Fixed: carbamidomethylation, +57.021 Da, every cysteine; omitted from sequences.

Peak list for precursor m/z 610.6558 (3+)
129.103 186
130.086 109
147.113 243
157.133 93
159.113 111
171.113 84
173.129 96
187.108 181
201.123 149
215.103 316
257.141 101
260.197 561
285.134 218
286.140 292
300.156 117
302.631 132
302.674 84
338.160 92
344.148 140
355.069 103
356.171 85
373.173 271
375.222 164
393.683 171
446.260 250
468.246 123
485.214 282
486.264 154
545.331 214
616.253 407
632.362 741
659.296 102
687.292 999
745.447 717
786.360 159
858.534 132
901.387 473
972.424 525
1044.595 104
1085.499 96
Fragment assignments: 147.113 y1, 260.197 y2, 375.222 y3, 446.260 y4, 545.331 y5, 632.362 y6, 745.447 y7, 858.534 y8, 1044.595 y10, 285.134 b2, 356.171 b3, 485.214 b4, 616.253 b5, 687.292 b6, 344.148 b6 2+, 786.360 b7, 393.683 b7 2+, 901.387 b8, 972.424 b9, 1085.499 b10, 129.103 y1-H2O, 130.086 y1-NH3, 338.160 b3-H2O, 257.141 a2, 659.296 a6, 159.113 SV-CO internal, 171.113 AV internal, 173.129 LS-CO internal, 187.108 SV internal, 201.123 LS internal, 215.103 VD internal, 286.140 AVD internal, 300.156 DAI internal, 373.173 SVAD internal
Match: HFAEMAVDAILSVADIK, confident, 99%
PTMs: none
Share of listed intensity explained: 93%
Backbone bonds with an ion: 15 of 16
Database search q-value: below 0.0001
Protein's organism: Echinococcus multilocularis
Neutral mass: 1828.946 Da

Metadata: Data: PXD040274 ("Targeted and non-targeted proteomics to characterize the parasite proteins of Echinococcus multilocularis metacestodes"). The specimen is from Echinococcus multilocularis. The sample: material: metacestode vesicle tissue; method: nanoLC C18, Q Exactive, data-dependent label-free. Cleaved with trypsin. These are HCD spectra.